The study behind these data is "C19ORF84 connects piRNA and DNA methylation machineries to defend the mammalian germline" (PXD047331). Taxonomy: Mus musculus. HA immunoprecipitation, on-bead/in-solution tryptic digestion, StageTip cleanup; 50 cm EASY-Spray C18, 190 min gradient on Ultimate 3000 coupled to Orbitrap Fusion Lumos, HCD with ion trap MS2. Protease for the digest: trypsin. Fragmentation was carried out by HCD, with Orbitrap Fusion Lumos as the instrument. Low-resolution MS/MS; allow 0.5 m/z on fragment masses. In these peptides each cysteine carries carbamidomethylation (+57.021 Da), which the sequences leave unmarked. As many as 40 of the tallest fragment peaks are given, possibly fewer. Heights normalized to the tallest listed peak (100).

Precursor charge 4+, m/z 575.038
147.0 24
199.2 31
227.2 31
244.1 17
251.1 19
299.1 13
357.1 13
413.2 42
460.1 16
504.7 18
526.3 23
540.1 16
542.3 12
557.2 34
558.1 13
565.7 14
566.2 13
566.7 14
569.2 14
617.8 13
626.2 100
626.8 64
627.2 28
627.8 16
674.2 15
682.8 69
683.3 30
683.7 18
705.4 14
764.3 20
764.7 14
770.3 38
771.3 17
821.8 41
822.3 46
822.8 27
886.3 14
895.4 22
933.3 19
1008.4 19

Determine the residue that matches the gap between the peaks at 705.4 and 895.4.
The spacing comes out at 190.0. That corresponds to tryptophan (W) with oxidation to kynurenine, residue mass 190.1.

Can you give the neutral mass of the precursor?
2296.123 Da, i.e. (m/z − 1.00728) × 4.

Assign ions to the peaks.
- y1, 147.0
- a2, 199.2
- b2, 227.2
- b4, 413.2
- b5, 526.3
- y9++, 569.2
- y10-NH3++ or y10-H2O++, 617.8
- y10++, 626.2
- y11++, 682.8
- y6, 705.4
- y12++, 764.3
- b7, 770.3
- b7 isotope, 771.3
- y13++, 822.3
- y14++, 886.3
- y7, 895.4
- b8, 933.3
- y8, 1008.4

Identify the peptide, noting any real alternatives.
1. ILADLEDYLNELW(+3.99)EDKEGK	highly likely, 90%

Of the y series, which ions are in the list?
y1, y6, y7, y8, y9, y10, y11, y12, y13 and y14.

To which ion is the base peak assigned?
The m/z 626.2 peak is y10++, meaning the last 10 residues (NELWEDKEGK), charge 2+.

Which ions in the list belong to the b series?
b2, b4, b5, b7 and b8.